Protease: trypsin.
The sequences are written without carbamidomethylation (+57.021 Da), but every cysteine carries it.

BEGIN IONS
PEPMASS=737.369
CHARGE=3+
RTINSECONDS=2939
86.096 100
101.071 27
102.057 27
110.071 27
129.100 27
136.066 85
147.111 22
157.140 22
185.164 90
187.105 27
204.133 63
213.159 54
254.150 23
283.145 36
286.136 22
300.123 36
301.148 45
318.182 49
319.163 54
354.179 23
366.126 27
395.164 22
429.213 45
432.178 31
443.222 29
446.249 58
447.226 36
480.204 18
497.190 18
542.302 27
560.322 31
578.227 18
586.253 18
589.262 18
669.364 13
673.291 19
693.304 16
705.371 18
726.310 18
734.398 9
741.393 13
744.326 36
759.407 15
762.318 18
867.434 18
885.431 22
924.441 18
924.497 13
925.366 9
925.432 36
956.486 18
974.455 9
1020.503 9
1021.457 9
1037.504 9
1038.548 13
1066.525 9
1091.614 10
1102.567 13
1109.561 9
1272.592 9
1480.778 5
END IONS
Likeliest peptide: VIGTATSESGAQAISDYLGANGK (confidence 90%)
Molecular formula: C93H152N26O36
Explained intensity: 50%
Bond coverage: 10 of 22
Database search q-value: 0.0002
Observed mass: 2209.085 Da
Annotated peaks:
| m/z | ion |
|---|---|
| 86.096 | immonium L/I |
| 101.071 | immonium Q |
| 102.057 | immonium E |
| 129.100 | y1-H2O |
| 147.111 | y1 |
| 185.164 | a2 |
| 187.105 | y2-NH3 |
| 204.133 | y2 |
| 213.159 | b2 |
| 301.148 | y3-NH3 |
| 318.182 | y3 |
| 366.126 | internal SDY |
| 429.213 | y5-NH3 |
| 446.249 | y5 |
| 542.302 | y6-NH3 |
| 705.371 | y7-NH3 |
| 741.393 | b8-H2O |
| 759.407 | b8 |
| 885.431 | b10-H2O |
| 924.441 | y9 |
| 956.486 | b11-H2O |
| 974.455 | b11 |
| 1020.503 | y10-NH3 |
| 1037.504 | y10 |
| 1102.567 | b12 |